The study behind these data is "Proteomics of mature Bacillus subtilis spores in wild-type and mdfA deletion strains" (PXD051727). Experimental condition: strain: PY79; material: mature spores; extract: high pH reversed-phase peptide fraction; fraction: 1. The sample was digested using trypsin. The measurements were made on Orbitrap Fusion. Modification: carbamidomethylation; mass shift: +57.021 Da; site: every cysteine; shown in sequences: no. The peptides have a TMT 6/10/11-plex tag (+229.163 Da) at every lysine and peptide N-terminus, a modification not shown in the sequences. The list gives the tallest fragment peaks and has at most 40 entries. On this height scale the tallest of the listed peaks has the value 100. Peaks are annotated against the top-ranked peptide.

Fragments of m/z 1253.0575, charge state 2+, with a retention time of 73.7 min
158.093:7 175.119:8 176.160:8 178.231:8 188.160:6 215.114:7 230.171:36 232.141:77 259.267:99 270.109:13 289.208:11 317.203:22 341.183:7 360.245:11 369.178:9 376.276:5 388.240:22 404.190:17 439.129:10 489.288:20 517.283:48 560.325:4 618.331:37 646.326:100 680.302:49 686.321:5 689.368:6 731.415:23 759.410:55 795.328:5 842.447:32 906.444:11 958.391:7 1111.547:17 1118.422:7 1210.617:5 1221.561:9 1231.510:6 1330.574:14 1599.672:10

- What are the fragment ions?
  175.119 y1; 232.141 y2; 404.190 y4; 680.302 y6; 795.328 y7; 958.391 y8; 1118.422 y9; 1231.510 y10; 1330.574 y11; 1599.672 y14; 317.203 b1; 388.240 b2; 517.283 b3; 646.326 b4; 759.410 b5; 906.444 b6; 158.093 y1-NH3; 215.114 y2-NH3; 842.447 b6-CH4SO; 1111.547 b9-CH4SO; 1210.617 b10-CH4SO; 289.208 a1; 360.245 a2; 489.288 a3; 618.331 a4; 731.415 a5; 270.109 int. PGD; 369.178 int. PGDV; 439.129 int. CYD; 230.171 intact tag

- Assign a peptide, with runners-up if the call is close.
  1. SAEELM[+15.9949]PGDVICYDFEGDGR: very high

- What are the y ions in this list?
  y1, y2, y4, y6, y7, y8, y9, y10, y11 and y14.

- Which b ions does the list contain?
  b1, b2, b3, b4, b5 and b6.

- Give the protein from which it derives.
  Uncharacterized protein YhbB (yhbB, O31589), residues 236 to 255.